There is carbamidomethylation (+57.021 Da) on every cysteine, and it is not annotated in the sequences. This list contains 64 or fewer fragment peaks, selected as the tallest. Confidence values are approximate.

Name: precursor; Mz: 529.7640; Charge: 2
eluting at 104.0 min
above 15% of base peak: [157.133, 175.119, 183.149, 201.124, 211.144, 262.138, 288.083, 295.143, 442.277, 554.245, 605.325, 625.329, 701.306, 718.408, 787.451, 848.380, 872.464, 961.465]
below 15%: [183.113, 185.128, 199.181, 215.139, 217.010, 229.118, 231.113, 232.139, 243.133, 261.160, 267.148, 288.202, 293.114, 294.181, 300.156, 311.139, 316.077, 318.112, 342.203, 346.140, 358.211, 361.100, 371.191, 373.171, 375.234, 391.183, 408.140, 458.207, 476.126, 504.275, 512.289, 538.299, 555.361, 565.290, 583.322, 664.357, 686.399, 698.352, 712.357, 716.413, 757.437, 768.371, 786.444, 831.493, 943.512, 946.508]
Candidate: PLFFYEDK [0.99]
Modified residues: none | Formula: C53H71N9O14 | Calculated monoisotopic mass: 1057.5120 Da | Matched intensity: 39% | Protein's organism: Aquifex aeolicus | Neutral mass: 1057.513 Da | Order taken from the database: D7-K8
Fragment annotation: 262.138 = y(2)+; 391.183 = y(3)+; 554.245 = y(4)+; 701.306 = y(5)+; 848.380 = y(6)+; 961.465 = y(7)+; 211.144 = b(2)+; 358.211 = b(3)+; 373.171 = y(3)-H2O+; 183.149 = a(2)+; 408.140 = YED internal; 458.207 = FFY internal

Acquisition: Organism(s): Aquifex aeolicus. Conditions of this sample: strain: VF5; material: cells; medium: SME mineral medium with thiosulfate under H2/CO2; time: late exponential phase; extract: total protein extract (5% SDS), S-Trap digestion. The peptides come from proteins digested with trypsin. Acquisition details: instrument Q Exactive, fragmentation HCD.